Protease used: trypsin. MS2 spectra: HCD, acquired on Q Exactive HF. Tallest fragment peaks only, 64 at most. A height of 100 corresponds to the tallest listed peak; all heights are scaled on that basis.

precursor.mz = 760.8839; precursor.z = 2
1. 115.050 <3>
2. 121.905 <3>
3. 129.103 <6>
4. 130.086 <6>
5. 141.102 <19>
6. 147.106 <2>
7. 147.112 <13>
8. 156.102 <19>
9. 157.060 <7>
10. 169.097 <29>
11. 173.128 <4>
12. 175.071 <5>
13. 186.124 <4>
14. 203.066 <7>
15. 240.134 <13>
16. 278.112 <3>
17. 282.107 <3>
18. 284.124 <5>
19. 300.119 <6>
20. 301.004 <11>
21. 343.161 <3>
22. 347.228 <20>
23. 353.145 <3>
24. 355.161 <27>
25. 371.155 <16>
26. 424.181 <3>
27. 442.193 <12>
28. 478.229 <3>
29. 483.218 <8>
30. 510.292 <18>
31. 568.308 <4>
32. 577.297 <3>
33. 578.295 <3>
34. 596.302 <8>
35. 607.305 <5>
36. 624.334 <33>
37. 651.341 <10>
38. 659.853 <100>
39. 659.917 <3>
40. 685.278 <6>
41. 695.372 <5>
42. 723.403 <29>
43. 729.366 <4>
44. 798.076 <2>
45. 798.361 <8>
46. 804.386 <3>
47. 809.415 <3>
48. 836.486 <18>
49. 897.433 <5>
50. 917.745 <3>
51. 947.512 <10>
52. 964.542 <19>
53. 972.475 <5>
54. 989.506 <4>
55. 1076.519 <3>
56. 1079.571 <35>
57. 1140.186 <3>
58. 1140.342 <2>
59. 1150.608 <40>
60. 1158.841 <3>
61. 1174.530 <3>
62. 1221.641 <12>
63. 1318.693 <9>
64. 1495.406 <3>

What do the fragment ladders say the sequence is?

Since the precursor at m/z 760.8839 has charge 2+, its neutral mass is 1519.753 Da.

y ladder (C-terminus first), start = water + proton (19.018):
y1 147.112: +128.094 = K
y? 347.228: +200.116 = a gap that may be L/I + S, or T + V (this step gives no order)
y? 510.292: +163.064 = Y
y? 624.334: +114.042 = N
y? 723.403: +99.069 = V
y? 836.486: +113.083 = L/I
y? 964.542: +128.056 = Q
y? 1079.571: +115.029 = D
y? 1150.608: +71.037 = A
y? 1221.641: +71.033 = A
y? 1318.693: +97.052 = P
From the end of the y ladder to the whole peptide (MH+): 202.07 = a gap that may be A + M, or C + V, or D + S (this step gives no order)

In the b series, reading runs from the N-terminus and begins at a proton (1.007):
b2 203.066: +202.059 = a gap that may be A + M, or C + V, or D + S (this step gives no order)
b3 300.119: +97.053 = P
b4 371.155: +71.036 = A
b5 442.193: +71.038 = A
b7 685.278: +243.085 = a gap that may be D + Q, or E + N, or G + W (this step gives no order)
b8 798.361: +113.083 = L/I
b9 897.433: +99.072 = V
b11 1174.530: +277.097 = a gap that may be N + Y (this step gives no order)
Step from the last b ion to MH+ less water: 328.22 = a gap, left open

Partial sequence: [202.059 Da]PAADQLVNY[200.116 Da]K. Leu and Ile weigh the same, so both are written L.

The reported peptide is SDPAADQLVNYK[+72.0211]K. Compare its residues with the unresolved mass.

202.059 Da is SD, whose residues add up to 202.059.
200.116 Da is K[+72.0211], whose residues add up to 200.116.
The peptide's calculated mass is 1519.752 Da.

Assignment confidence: highly likely, 90%
Peak identities:
129.103 y1-H2O
130.086 y1-NH3
141.102 internal-PA-CO
147.112 y1
169.097 internal-PA
175.071 a2
203.066 b2
240.134 internal-PAA
278.112 internal-NY
282.107 b3-H2O
284.124 internal-DPA
300.119 b3
343.161 a4
347.228 y2
353.145 b4-H2O
355.161 internal-DPAA
371.155 b4
424.181 b5-H2O
442.193 b5
478.229 internal-NYK[+72.0211]
483.218 internal-PAADQ
510.292 y3
577.297 internal-VNYK[+72.0211]
596.302 internal-PAADQL
607.305 y4-NH3
624.334 y4
651.341 y11-NH3++
659.853 y11++
685.278 b7
723.403 y5
798.361 b8
836.486 y6
897.433 b9
947.512 y7-NH3
964.542 y7
1079.571 y8
1150.608 y9
1174.530 b11
1221.641 y10
1318.693 y11